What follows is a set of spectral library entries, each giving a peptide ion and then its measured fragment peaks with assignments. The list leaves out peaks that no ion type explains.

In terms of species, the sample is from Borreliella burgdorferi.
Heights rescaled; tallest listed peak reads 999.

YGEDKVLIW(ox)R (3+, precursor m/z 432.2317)
102.06 36 immonium E
136.08 999 immonium Y
159.08 41 int GE-28
175.12 195 y1
187.07 37 int GE
221.09 41 b2
244.13 97 int DK
359.18 140 y2-18
360.17 48 y2-17
377.19 129 y2
415.77 30 y6^2+
490.28 200 y3
566.31 93 y9^2+
586.33 43 y4-17
603.36 421 y4
692.33 38 b6
702.43 302 y5
805.41 33 b7
830.53 49 y6
945.55 67 y7
How sure: 99%

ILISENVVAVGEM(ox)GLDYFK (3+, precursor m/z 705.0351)
120.08 939 immonium F
129.10 999 y1-18
130.09 163 y1-17
136.08 492 immonium Y
147.11 343 y1
199.18 330 a2
227.18 347 b2
228.13 115 int AVG
294.18 122 y2
331.13 125 int SEN
430.19 173 int SENV
457.25 124 y3
572.27 181 y4
670.38 105 b6
742.38 244 y6
769.45 257 b7
825.42 100 y7-64
889.42 140 y7
1011.48 337 y9-64
1075.48 421 y9
1110.56 120 y10-64
1174.56 189 y10
1181.58 242 y11-64
1245.59 211 y11
1280.65 123 y12-64
1344.64 111 y12
How sure: 99%